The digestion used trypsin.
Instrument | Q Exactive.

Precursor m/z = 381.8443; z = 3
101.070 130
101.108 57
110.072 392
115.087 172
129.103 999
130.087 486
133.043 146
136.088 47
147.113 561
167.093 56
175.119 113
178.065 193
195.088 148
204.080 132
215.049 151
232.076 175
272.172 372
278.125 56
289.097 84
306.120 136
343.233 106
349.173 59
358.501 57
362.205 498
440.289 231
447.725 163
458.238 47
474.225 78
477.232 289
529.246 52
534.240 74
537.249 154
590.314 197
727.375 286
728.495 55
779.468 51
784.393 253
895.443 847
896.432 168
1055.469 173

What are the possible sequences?
AC(cam)QGHLDSGAK, almost certain

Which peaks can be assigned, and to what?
{"129.10": "y1-H2O", "147.11": "y1", "362.21": "y4", "130.09": "y1-NH3", "110.07": "H immonium", "477.23": "y5", "727.38": "y7", "784.39": "y8", "590.31": "y6", "232.08": "b2", "1055.47": "y10-NH3", "447.73": "y9-H2O²⁺", "195.09": "int GH", "133.04": "C(cam) immonium", "204.08": "a2", "101.07": "Q immonium", "289.10": "int C(cam)Q", "101.11": "K immonium", "167.09": "int GH-CO"}

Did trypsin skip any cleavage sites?
None present.

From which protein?
Glyceraldehyde-3-phosphate dehydrogenase (Gapdh3, Q7JY07), residues 105 to 115.

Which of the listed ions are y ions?
y1, y4, y5, y6, y7 and y8.